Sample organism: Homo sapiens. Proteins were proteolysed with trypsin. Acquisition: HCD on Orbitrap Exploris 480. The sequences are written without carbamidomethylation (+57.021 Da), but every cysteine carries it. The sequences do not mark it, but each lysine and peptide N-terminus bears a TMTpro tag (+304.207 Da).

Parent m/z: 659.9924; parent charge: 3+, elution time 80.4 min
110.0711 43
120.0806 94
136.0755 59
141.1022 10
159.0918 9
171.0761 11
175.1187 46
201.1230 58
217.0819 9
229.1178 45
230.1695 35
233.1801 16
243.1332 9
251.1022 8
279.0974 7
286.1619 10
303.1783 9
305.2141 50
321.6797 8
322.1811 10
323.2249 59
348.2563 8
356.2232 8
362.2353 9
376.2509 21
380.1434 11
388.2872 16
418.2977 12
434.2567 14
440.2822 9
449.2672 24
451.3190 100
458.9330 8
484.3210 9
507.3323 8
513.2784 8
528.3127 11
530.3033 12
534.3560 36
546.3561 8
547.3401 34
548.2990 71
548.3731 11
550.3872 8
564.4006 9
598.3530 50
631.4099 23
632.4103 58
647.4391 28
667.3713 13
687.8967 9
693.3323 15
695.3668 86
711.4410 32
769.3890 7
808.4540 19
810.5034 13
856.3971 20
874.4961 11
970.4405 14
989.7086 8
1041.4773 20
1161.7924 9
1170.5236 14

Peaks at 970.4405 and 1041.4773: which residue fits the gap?
They sit 71.0368 apart, and that matches alanine (A) (residue mass 71.0371).

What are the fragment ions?
175.12 y1 +R | 303.18 y2 +Q | 530.30 y4 +NL | 693.33 y5 +M(diox) | 856.40 y6 +Y | 970.44 y7 +N | 1041.48 y8 +A | 1170.52 y9 +E | 376.25 b1 +A | 548.30 b3 +GD | 695.37 b4 +F | 808.45 b5 +L | 513.28 y4-NH3 | 348.26 a1 | 667.37 a4 | 120.08 F immonium | 136.08 Y immonium | 305.21 intact tag

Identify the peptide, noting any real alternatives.
1. AGDFLEANYM(diox)NLQR, probability 0.90